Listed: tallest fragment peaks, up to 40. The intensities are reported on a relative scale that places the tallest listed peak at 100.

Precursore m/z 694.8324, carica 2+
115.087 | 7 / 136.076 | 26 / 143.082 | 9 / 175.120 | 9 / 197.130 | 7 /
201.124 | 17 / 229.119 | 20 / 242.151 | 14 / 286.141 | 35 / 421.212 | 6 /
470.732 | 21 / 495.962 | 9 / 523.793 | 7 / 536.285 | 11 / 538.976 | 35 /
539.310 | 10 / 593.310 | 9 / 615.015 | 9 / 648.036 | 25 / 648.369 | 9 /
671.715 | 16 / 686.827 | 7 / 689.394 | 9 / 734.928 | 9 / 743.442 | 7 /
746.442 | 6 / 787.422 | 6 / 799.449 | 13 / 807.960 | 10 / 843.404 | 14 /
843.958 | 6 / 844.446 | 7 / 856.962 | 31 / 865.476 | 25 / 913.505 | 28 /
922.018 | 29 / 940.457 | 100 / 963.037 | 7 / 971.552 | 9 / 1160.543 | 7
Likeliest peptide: DLGYPGSYPYTR
Assignment confidence: 0.99
Alternative assignments: none found
Chemical formula: C64H89N15O20 | Calculated mass: 1387.6408 Da | Precursor mass error: +6.8 ppm | Backbone bonds with an ion: 6 of 11 | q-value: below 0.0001 | Species: Acididesulfobacillus acetoxydans | Observed mass: 1387.650 Da
Peaks accounted for: 175.120 -> y1 +R; 536.285 -> y4 +PYT; 843.404 -> y7 +GSY; 940.457 -> y8 +P; 470.732 -> y8++; 1160.543 -> y10 +GY; 229.119 -> b2 +DL; 286.141 -> b3 +G; 201.124 -> a2; 136.076 -> imm Y

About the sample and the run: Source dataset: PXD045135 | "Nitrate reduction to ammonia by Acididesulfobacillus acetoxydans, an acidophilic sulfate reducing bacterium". Species sampled: Acididesulfobacillus acetoxydans. The sample: strain: DSM 29876; material: cells; medium: anoxic basal medium with glycerol and yeast extract; time: mid-exponential phase; treatment: nitrate as electron acceptor (20 mM nitrate). Digestion of the proteins employed trypsin. The instrument was Orbitrap Exploris 480, and the fragmentation method was HCD.